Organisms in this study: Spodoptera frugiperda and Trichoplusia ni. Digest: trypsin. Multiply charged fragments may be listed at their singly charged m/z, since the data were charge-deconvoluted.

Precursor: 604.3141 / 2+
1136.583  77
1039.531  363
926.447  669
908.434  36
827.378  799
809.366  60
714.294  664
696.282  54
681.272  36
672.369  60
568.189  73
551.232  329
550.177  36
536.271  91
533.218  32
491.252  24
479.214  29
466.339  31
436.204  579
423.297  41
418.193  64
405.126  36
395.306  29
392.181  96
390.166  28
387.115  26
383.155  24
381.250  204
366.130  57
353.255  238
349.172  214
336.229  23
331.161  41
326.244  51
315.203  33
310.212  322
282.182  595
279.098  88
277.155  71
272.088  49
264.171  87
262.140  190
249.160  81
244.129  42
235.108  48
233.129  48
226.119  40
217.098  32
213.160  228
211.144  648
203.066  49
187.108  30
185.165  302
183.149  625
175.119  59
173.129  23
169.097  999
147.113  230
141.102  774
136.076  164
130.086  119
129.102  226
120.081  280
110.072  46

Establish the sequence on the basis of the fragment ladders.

Neutral precursor mass: 1206.614 Da, from m/z 604.3141 at charge 2+.

y ions in order from the C-terminus, measured from water plus a proton (19.018):
y1 147.113: +128.095 = K
y2 262.140: +115.027 = D
y3 349.172: +87.032 = S
y4 436.204: +87.032 = S
y5 551.232: +115.028 = D
y6 714.294: +163.062 = Y
y7 827.378: +113.084 = L/I
y8 926.447: +99.069 = V
y9 1039.531: +113.084 = L/I
y10 1136.583: +97.052 = P
Taking the last y ion from MH+ leaves 71.04 = A

b series, read from the N-terminus, starting from a proton (1.007):
b2 169.097: +168.090 = a gap (could be A + P, in either order)
b3 282.182: +113.085 = L/I
b4 381.250: +99.068 = V

Peptide: APLVIYDSSDK | calculated mass: 1206.613 Da. The steps do not tell L from I, so the letters chosen there are not shown by the ladders.

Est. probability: 99%
Ions assigned: 147.113 is y1; 262.140 is y2; 349.172 is y3; 436.204 is y4; 551.232 is y5; 714.294 is y6; 827.378 is y7; 926.447 is y8; 1039.531 is y9; 1136.583 is y10; 169.097 is b2; 282.182 is b3; 381.250 is b4; 129.102 is y1-H2O; 130.086 is y1-NH3; 244.129 is y2-H2O; 331.161 is y3-H2O; 418.193 is y4-H2O; 533.218 is y5-H2O; 696.282 is y6-H2O; 809.366 is y7-H2O; 908.434 is y8-H2O; 264.171 is b3-H2O; 141.102 is a2; 353.255 is a4; 183.149 is internal-PL-CO; 185.165 is internal-LV-CO; 203.066 is internal-DS; 211.144 is internal-PL; 213.160 is internal-LV; 249.160 is internal-IY-CO; 277.155 is internal-IY; 279.098 is internal-YD; 310.212 is internal-PLV; 326.244 is internal-LVI; 366.130 is internal-YDS; 392.181 is internal-IYD; 405.126 is internal-DSSD; 423.297 is internal-PLVI; 479.214 is internal-IYDS; 491.252 is internal-VIYD; 136.076 is imm Y